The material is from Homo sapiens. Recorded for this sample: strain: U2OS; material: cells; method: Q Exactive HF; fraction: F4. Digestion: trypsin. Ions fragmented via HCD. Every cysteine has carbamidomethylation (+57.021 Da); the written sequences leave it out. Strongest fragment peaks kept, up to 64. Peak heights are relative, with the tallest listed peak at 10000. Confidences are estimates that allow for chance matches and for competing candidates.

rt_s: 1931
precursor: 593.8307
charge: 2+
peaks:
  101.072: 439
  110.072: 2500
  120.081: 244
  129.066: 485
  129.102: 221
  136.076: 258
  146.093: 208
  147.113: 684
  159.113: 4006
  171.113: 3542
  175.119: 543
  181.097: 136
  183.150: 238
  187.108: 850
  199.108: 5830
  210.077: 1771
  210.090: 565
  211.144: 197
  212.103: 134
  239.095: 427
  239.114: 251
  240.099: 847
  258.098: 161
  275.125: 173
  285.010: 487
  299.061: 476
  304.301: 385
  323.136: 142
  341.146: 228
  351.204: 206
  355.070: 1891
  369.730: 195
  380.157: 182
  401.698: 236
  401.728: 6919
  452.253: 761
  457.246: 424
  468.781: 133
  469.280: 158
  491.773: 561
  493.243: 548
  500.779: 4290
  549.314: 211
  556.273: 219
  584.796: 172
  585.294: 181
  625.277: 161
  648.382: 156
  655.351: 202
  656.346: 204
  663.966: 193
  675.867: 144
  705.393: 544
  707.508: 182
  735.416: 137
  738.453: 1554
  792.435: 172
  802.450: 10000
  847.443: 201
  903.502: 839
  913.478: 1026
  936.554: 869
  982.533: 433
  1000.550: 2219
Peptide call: SVPTPLVM(ox)AQK - almost certain
Precursor error: +3.5 ppm | Explained intensity: 75% | Protein's organism: Homo sapiens | Neutral mass: 1185.647 Da | Stretches of unproven order: S1-V2, L6-V7, M8-Q10
Fragment ions: 802.450 = y7 | 401.728 = y7(2+) | 199.108 = internal PT | 500.779 = y9(2+) | 159.113 = a2 | 171.113 = internal PT-CO | 1000.550 = y9 | 738.453 = y7-CH4SO | 936.554 = y9-CH4SO | 187.108 = b2 | 903.502 = y8 | 452.253 = y8(2+) | 147.113 = y1 | 491.773 = y9-H2O(2+) | 493.243 = y4 | 705.393 = y6 | 101.072 = Q immonium | 982.533 = y9-H2O | 457.246 = internal PLVM(ox) | 183.150 = internal PL-CO | 129.102 = y1-H2O | 656.346 = internal PLVM(ox)AQ | 655.351 = internal PTPLVM(ox) | 211.144 = internal PL | 369.730 = y7-CH4SO(2+) | 469.280 = y9-CH4SO(2+) M+1 | 181.097 = internal PT-H2O | 468.781 = y9-CH4SO(2+)